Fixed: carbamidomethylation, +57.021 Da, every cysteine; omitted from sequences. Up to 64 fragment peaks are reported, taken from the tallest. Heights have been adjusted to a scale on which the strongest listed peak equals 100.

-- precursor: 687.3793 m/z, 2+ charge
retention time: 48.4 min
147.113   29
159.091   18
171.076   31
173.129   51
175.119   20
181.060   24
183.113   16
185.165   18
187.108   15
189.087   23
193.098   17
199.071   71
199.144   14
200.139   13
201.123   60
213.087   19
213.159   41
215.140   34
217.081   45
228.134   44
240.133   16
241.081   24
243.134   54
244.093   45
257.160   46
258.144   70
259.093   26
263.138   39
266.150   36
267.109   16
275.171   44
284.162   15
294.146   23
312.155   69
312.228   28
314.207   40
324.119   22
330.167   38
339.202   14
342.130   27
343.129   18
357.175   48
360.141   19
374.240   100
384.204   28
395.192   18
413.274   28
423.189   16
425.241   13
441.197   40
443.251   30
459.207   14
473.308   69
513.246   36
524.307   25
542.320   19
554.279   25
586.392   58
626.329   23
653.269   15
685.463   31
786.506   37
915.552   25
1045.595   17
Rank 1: ESLEETVLVVQK (confidence 99%)
Molecular formula: C60H104N14O22
Calculated mass: 1372.7450 Da
Precursor error: -0.7 ppm
Explained intensity: 48%
Bonds covered: 10 of 11
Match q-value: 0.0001
Order taken from the database: E1-S2
Labelled peaks: 147.113: y1+, 275.171: y2+, 374.240: y3+, 473.308: y4+, 586.392: y5+, 685.463: y6+, 786.506: y7+, 915.552: y8+, 217.081: b2+, 330.167: b3+, 459.207: b4+, 257.160: y2-H2O+, 258.144: y2-NH3+, 199.071: b2-H2O+, 312.155: b3-H2O+, 441.197: b4-H2O+, 189.087: a2+, 312.228: int(VLV), 314.207: int(TVL), 342.130: int(EET-H2O), 360.141: int(EET), 413.274: int(TVLV), 443.251: int(ETVL)

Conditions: The sample was prepared from Madurella mycetomatis. Proteins were digested with trypsin. MS/MS on Q Exactive, fragmentation by HCD.